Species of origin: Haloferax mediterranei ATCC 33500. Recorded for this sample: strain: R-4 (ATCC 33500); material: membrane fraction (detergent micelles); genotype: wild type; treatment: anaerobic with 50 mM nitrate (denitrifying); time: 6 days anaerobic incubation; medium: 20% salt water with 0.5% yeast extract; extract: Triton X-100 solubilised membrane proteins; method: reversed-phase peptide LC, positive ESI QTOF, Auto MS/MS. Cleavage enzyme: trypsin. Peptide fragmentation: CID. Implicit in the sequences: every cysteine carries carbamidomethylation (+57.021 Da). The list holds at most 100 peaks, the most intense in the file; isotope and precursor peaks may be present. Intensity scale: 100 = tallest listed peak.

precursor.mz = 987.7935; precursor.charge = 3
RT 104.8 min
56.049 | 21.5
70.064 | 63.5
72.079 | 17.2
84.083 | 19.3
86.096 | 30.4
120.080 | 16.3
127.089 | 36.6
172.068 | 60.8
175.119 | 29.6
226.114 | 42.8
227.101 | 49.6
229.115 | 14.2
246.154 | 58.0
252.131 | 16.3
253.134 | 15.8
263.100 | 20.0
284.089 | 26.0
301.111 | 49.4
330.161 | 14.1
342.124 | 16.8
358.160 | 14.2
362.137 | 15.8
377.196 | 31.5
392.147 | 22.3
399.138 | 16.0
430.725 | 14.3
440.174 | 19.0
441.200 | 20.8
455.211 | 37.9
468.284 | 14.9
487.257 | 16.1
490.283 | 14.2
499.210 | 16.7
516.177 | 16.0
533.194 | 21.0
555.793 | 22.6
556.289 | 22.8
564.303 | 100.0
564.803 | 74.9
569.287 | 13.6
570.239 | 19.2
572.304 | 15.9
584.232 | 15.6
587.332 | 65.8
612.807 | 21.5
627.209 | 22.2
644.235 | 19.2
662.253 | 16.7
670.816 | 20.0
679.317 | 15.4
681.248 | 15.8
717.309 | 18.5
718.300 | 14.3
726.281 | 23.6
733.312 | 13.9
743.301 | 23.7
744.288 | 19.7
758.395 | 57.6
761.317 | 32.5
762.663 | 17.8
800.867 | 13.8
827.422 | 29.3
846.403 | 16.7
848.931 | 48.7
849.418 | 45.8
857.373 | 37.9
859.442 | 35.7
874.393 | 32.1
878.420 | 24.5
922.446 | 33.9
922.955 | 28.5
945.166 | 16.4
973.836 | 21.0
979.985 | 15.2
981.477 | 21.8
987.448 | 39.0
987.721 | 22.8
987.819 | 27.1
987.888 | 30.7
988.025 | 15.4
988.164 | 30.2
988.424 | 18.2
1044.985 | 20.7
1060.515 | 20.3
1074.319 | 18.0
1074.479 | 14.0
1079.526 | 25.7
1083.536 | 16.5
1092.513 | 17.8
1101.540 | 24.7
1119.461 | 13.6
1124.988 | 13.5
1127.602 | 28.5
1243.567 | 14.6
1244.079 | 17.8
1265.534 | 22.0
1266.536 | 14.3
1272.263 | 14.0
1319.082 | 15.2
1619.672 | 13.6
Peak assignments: 564.303 y10++ | 564.803 y10++ isotope | 587.332 y5 | 70.064 imm P | 172.068 b2 | 246.154 y2 | 758.395 y7 | 227.101 internal-PE | 301.111 b3 | 848.931 y15++ | 455.211 internal-PELD | 857.373 b8-NH3 | 859.442 y8 | 922.446 y16++ | 761.317 b7 | 874.393 b8 | 377.196 y3 | 86.096 imm L/I | 175.119 y1 | 922.955 y16++ isotope | 1127.602 y10 | 284.089 b3-NH3 | 743.301 b7-H2O | 556.289 y10-NH3++ isotope | 555.793 y10-NH3++ | 392.147 internal-EDF | 1265.534 b11 | 612.807 y11-H2O++ | 533.194 b5 | 441.200 internal-LDDP | 263.100 internal-DF | 670.816 y12-NH3++ | 744.288 b7-NH3 | 570.239 internal-PELDD | 644.235 b6-H2O | 1092.513 y19-NH3++ | 72.079 imm V | 846.403 a8 | 662.253 b6 | 499.210 internal-DDPK(+43.01) | 120.080 imm F | 487.257 internal-FPEL | 516.177 b5-NH3 | 362.137 internal-EMT | 679.317 y12++ | 979.985 y17++ | 1266.536 b11 isotope | 490.283 y4 | 358.160 internal-IED
What it could be: {"GNEMTEVIEDFPELDDPK(+43.01)TGNPLMAR": 0.90}
PTMs: carbamylation on K18
Formula: C125H197N33O46S2
Calculated monoisotopic mass: 2960.3532 Da
Error: +1.9 ppm
Cleavages seen: 18 of 25
Protein match: A-type ATP synthase subunit A (atpA, I3R1D1)
Protein positions: 269-294
Species: Haloferax mediterranei
Neutral mass: 2960.359 Da
Residues whose order the peaks leave open: G1-N2, M4-T5, P12-L14, P17-K18, G20-N21